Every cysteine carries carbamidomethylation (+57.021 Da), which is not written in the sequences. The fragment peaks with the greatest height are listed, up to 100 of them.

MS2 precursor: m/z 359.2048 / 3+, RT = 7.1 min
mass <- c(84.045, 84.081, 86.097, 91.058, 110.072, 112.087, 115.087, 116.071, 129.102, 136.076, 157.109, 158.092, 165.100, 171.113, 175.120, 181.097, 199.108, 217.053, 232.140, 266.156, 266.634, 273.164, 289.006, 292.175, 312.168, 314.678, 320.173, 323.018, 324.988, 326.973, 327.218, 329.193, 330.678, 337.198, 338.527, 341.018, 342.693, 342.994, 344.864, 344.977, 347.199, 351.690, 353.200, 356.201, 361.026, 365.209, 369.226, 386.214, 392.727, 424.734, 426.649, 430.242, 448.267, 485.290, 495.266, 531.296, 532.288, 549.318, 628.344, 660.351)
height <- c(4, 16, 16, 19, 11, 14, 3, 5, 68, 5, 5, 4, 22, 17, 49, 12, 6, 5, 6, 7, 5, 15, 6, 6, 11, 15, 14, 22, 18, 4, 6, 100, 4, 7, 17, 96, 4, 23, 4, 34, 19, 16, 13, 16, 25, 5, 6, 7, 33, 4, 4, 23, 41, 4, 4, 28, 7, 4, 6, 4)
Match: RYKPTTPGR
How sure: 0.99
Chemical formula: C47H78N16O13 | Calculated mass: 1074.5934 Da | Error: -0.8 ppm | Explained intensity: 41% | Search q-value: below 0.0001 | Stretches of unproven order: R1-Y2
Explained peaks: 84.081 is K-NH3 immonium | 112.087 is R-NH3 immonium | 136.076 is Y immonium | 157.109 is y1-H2O+ | 158.092 is y1-NH3+ | 165.100 is y3++ | 175.120 is y1+ | 232.140 is y2+ | 273.164 is b4++ | 292.175 is a2+ | 312.168 is y3-NH3+ | 314.678 is y6++ | 320.173 is b2+ | 329.193 is y3+ | 353.200 is p-H2O+++ | 365.209 is b6-H2O++ | 430.242 is y4+ | 448.267 is b3+ | 531.296 is y5+ | 628.344 is y6+

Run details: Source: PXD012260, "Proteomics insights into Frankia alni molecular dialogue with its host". Sample species: Frankia alni ACN14a. The peptides come from proteins digested with trypsin. Acquisition instrument: Q Exactive.